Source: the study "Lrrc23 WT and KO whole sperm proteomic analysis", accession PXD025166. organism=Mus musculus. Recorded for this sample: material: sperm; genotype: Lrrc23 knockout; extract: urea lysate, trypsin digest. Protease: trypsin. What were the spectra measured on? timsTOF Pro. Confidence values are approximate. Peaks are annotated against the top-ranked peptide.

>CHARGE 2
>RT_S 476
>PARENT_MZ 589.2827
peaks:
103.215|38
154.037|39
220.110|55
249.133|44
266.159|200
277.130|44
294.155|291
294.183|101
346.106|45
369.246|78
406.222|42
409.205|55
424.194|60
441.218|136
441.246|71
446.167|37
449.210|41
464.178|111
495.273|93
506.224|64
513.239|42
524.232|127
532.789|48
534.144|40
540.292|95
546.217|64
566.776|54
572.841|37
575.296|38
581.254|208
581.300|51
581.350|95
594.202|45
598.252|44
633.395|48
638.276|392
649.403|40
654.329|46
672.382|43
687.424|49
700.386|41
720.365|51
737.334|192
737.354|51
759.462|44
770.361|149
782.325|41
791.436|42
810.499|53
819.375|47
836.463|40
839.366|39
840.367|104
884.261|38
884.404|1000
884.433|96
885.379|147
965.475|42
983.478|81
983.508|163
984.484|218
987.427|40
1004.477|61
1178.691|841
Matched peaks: {"294.183": "y2", "409.205": "y3", "524.232": "y4", "581.254": "y5", "638.276": "y6", "983.478": "y9", "294.155": "b2", "441.218": "b3", "540.292": "b4", "654.329": "b6", "506.224": "y4-H2O", "965.475": "y9-H2O", "266.159": "a2"}
Assignment: (+57.02)-HVFVGGDDFK
Assignment confidence: 80%
Also possible: H(+57.02)VFVGGDDFK, 10%
Source protein: Inositol-3-phosphate synthase 1 (Isyna1, Q9JHU9)
Location: 296-305
Observed mass: 1176.551 Da